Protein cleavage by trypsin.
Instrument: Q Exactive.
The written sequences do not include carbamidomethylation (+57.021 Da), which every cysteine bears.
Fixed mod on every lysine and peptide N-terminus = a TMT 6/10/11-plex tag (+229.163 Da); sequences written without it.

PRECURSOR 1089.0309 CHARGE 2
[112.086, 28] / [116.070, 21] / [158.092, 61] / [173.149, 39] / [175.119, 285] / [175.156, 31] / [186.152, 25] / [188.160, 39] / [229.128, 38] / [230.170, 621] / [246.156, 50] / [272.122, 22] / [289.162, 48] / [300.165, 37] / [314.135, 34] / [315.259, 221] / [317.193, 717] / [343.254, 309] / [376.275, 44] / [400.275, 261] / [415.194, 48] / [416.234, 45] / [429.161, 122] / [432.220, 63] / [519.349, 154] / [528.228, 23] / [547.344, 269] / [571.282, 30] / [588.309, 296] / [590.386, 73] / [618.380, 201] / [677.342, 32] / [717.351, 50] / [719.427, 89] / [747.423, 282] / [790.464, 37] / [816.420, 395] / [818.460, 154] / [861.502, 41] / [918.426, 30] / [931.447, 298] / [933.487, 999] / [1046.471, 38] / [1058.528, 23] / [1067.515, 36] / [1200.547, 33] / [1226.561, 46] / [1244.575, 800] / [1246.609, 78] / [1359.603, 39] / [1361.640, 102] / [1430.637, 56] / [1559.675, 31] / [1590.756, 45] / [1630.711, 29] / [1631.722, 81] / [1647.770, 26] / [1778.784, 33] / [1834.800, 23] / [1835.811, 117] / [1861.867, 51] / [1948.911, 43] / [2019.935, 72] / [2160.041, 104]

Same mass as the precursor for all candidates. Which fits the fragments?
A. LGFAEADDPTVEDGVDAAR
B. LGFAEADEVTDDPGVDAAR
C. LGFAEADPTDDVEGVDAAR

Option C. Matched b and y ions per candidate: 20 for A, 18 for B and 24 for C.

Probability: 99%
Annotated peaks: 112.086: immonium R-NH3; 158.092: y1-NH3; 175.119: y1; 229.128: y2-NH3; 230.170: tag ion; 246.156: y2; 272.122: internal AEA; 300.165: y3-NH3; 314.135: internal DPT; 315.259: a1; 317.193: y3; 343.254: b1; 400.275: b2; 415.194: y4-NH3; 429.161: internal DPTD; 432.220: y4; 519.349: a3; 528.228: internal PTDDV; 547.344: b3; 571.282: y6-NH3; 588.309: y6; 590.386: a4; 618.380: b4; 717.351: y7; 719.427: a5; 747.423: b5; 790.464: a6; 816.420: y8; 818.460: b6; 931.447: y9; 933.487: b7; 1046.471: y10; 1226.561: y12-H2O; 1244.575: y12; 1246.609: b10; 1359.603: y13; 1361.640: b11; 1430.637: y14; 1559.675: y15; 1630.711: y16; 1834.800: y18